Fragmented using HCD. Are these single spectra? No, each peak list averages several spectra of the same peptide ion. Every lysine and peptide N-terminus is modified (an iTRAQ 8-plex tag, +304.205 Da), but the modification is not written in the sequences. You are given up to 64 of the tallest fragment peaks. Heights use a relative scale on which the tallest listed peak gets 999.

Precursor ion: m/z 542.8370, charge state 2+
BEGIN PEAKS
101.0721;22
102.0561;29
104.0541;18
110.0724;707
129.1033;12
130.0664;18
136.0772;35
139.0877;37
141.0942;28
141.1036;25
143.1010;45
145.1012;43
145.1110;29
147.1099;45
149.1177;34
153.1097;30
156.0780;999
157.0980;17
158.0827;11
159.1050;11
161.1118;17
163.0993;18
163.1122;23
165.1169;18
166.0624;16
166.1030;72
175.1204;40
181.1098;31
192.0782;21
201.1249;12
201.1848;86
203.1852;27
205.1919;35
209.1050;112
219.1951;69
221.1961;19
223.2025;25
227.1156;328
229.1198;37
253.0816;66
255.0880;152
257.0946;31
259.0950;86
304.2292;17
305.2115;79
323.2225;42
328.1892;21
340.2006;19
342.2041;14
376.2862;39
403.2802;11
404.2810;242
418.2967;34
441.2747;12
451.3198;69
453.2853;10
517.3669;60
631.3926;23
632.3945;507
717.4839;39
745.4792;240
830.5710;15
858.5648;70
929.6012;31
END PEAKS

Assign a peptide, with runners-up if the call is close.
VLDLIAH [0.99]

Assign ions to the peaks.
- y1, 156.0780
- y2, 227.1156
- y3, 340.2006
- y4, 453.2853
- b1, 404.2810
- b2, 517.3669
- b3, 632.3945
- b4, 745.4792
- b5, 858.5648
- b6, 929.6012
- y2-H2O, 209.1050
- a1, 376.2862
- a4, 717.4839
- a5, 830.5710
- LD-CO internal, 201.1249
- LD internal, 229.1198
- LDL internal, 342.2041
- imm H, 110.0724
- whole tag, 305.2115